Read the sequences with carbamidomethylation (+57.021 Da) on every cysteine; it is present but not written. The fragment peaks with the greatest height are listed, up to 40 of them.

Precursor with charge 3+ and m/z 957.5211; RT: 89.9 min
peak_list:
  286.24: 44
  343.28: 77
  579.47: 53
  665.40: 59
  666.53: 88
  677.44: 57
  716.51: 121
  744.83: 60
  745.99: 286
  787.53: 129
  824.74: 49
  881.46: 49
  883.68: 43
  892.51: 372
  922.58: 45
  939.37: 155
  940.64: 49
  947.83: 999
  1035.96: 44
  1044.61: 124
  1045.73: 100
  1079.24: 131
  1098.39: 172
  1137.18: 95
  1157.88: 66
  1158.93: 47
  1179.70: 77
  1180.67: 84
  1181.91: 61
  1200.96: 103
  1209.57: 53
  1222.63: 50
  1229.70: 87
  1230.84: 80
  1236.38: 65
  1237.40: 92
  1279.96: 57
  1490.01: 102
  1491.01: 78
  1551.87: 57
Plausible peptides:
- DLGLAQDSATSTKTPILLGSLAHQIYR isolated at M+1 [85%]
Molecular formula: C126H209N35O41
Monoisotopic mass: 2868.5345 Da
Share of listed intensity explained: 27%
From protein: 3-hydroxyisobutyrate dehydrogenase, mitochondrial (Hibadh, Q99L13)
Position in protein: 284-310
Taxon: Mus musculus
Order taken from the database: D1-L2, Q6-D7, A9-L17, G19-L21, Q24-R27
Peak identities: 579.47 [y4], 716.51 [y5], 787.53 [y6], 1044.61 [y9], 1157.88 [y10], 1035.96 [y19++], 1079.24 [y20++], 1200.96 [y22++], 1236.38 [y23++], 824.74 [y23+++], 881.46 [y25+++], 286.24 [b3], 883.68 [y7-NH3], 940.64 [y17-H2O++], 1045.73 [y9 13C], 1158.93 [y10 13C]

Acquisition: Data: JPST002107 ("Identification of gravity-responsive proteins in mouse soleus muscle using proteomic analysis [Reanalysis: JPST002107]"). The sample is from Mus musculus. The protein sample was treated with trypsin for digestion. Fragment spectra were generated by CID and measured on LTQ Orbitrap Elite. Fragment masses are of low resolution, good to about 0.5 m/z.